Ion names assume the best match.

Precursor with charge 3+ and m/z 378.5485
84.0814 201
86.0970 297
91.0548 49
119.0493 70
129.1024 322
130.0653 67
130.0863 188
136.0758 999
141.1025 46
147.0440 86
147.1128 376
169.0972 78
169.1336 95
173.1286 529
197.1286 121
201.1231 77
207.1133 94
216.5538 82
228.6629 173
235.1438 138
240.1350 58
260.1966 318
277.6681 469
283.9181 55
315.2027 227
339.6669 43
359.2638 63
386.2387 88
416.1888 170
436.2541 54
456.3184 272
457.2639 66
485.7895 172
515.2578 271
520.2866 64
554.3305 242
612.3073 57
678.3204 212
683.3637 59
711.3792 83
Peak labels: y1+ at 147.11; y2+ at 260.20; y3+ at 359.26; y4+ at 456.32; y4++ at 228.66; y8++ at 436.25; y9++ at 485.79; b6+ at 678.32; b6++ at 339.67; y1-H2O+ at 129.10; y1-NH3+ at 130.09; a2+ at 235.14; PV-CO internal at 169.13; PV internal at 197.13; RGSD internal at 416.19; imm K-NH3 at 84.08; imm L/I at 86.10; imm Y at 136.08
Proposed sequence: YVRGSDPVLK [99%]
Chemical formula: C51H84N14O15 | Calculated monoisotopic mass: 1132.6241 Da | Mass error: -0.3 ppm | Explained intensity: 59% | Bond coverage: 6 of 9 | Observed mass: 1132.624 Da | Order not fixed by the main ion series: R3-D6

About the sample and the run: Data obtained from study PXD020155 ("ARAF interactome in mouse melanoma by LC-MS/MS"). The sample was prepared from Mus musculus. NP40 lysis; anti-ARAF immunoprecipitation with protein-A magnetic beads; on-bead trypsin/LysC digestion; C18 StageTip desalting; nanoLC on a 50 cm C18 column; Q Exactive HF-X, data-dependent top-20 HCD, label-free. The sample: strain: NRAS-mutated mouse melanoma cells; material: cultured melanoma cells; medium: HAM F-12 with 10% fetal bovine serum; extract: anti-ARAF immunoprecipitation, on-bead tryptic digest. Digestion of the proteins employed trypsin. Instrument: Q Exactive HF-X; fragmentation: HCD.